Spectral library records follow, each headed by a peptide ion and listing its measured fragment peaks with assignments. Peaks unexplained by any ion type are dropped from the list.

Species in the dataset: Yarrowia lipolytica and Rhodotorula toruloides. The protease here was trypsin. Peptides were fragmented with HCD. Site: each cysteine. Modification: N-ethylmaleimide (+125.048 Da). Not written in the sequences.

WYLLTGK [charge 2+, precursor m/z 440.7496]
129.101 / 13 "y1-H2O"
130.085 / 6 "y1-NH3"
136.075 / 5 "imm. Y"
147.112 / 11 "y1"
159.091 / 72 "imm. W"
186.122 / 10 "y2-H2O"
199.180 / 10 "int(LL-CO)"
204.133 / 29 "y2"
215.138 / 2 "int(LT)"
227.174 / 13 "int(LL)"
249.159 / 4 "int(YL-CO)"
277.155 / 5 "int(YL)"
287.170 / 4 "y3-H2O"
305.181 / 57 "y3"
322.154 / 51 "a2"
328.222 / 3 "int(LLT)"
350.149 / 14 "b2"
390.236 / 3 "int(YLL)"
400.253 / 5 "y4-H2O"
418.264 / 35 "y4"
432.236 / 83 "parent-NH3++"
463.235 / 3 "b3"
491.285 / 3 "int(YLLT)"
513.337 / 4 "y5-H2O"
531.349 / 77 "y5"
676.400 / 4 "y6-H2O"
694.412 / 100 "y6"
P(correct): 0.99